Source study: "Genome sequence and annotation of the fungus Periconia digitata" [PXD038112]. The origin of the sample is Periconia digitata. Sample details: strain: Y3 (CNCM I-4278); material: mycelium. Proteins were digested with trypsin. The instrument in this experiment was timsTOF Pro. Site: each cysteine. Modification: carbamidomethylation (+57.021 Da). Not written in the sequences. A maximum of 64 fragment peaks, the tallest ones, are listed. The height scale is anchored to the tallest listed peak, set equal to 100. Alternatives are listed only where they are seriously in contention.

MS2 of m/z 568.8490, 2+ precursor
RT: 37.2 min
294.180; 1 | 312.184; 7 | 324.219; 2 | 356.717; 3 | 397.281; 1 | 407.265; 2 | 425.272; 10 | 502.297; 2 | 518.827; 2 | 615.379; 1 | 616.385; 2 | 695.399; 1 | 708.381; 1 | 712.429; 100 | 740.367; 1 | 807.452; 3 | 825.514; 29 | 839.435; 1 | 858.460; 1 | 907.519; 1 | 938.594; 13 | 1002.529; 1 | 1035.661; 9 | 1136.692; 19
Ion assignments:
- y6, 712.43
- y7, 825.51
- precursor, 1136.69
- y8, 938.59
- b4, 425.27
- y9, 1035.66
- b3, 312.18
- y6++, 356.72
- b4-H2O, 407.27
- y4, 502.30
- y5, 615.38
- a4, 397.28
- b3-H2O, 294.18
- y6-NH3, 695.40
Best candidate: TPLLPLVLDR
How sure: 0.99
Runners-up: n/a
Mods: none | Chemical formula: C53H93N13O14 | Cleavages seen: 6 of 9 | From protein: Dynactin subunit 2 (PDIGIT_LOCUS4641, A0A9W4XSW6) | Residues: 430-439 | Organism: Periconia digitata | Observed mass: 1135.683 Da | Order not shown by the fragments: V7-R10